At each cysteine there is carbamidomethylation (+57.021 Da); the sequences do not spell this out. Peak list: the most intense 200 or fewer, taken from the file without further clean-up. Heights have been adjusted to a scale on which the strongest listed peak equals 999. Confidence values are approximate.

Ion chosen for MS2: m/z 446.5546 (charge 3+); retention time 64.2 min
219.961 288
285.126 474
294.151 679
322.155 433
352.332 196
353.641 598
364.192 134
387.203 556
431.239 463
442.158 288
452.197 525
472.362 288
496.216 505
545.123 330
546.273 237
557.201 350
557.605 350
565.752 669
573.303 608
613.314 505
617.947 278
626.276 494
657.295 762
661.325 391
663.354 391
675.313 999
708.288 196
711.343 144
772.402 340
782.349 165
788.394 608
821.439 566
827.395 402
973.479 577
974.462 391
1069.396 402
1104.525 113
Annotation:
y3: 431.239
y4: 546.273
y5: 675.313
y6: 788.394
y7: 974.462
b3: 364.192
b5: 663.354
y5-H2O: 657.295
Putative peptide: TVYWLQ[Deamidated]DFHK
ID confidence: 0.98
Modifications: deamidation on Q6 | Chemical formula: C65H88N14O17 | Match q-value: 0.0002 | Order not fixed by the main ion series: T1-Y3, F8-K10

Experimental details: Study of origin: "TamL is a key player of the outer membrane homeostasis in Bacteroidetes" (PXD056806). The sample originates from Flavobacterium johnsoniae. Sample details: medium: CYE medium. Digestion was done with trypsin. Source instrument: timsTOF Pro.